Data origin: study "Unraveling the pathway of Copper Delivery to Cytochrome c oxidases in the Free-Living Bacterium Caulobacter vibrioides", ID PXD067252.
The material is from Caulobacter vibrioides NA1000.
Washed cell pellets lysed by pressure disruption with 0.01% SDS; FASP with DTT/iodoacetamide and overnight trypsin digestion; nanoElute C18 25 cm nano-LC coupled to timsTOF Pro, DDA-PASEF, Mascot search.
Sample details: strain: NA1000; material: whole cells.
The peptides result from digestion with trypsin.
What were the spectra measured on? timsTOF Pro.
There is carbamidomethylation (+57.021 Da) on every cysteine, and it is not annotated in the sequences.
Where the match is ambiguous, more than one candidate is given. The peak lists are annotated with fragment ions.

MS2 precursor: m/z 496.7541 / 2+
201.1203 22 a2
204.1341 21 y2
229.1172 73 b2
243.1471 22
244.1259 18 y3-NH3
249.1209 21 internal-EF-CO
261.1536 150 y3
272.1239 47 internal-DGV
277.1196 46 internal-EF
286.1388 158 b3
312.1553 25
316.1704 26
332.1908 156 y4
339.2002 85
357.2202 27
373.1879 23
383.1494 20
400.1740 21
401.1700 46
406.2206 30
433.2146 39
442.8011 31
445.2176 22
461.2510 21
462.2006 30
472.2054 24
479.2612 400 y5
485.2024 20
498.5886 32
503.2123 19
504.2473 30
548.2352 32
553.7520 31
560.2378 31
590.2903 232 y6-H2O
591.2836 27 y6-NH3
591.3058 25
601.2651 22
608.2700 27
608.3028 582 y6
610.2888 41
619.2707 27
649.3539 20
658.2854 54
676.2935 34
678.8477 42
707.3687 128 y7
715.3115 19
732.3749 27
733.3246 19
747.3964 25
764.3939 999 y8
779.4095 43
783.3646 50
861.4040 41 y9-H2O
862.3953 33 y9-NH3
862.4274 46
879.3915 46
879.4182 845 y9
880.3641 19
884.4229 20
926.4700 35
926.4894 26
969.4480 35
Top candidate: IDGVEFAGGK - firm, 99%
Mods: none
Chemical formula: C44H69N11O15
Mass error: -3.8 ppm
Explained intensity: 74%
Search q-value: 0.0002
Source protein: Trigger factor (tig, B8GX17)
Residues: 180-189
Taxon: Caulobacter vibrioides
Termini: one end was not made by the enzyme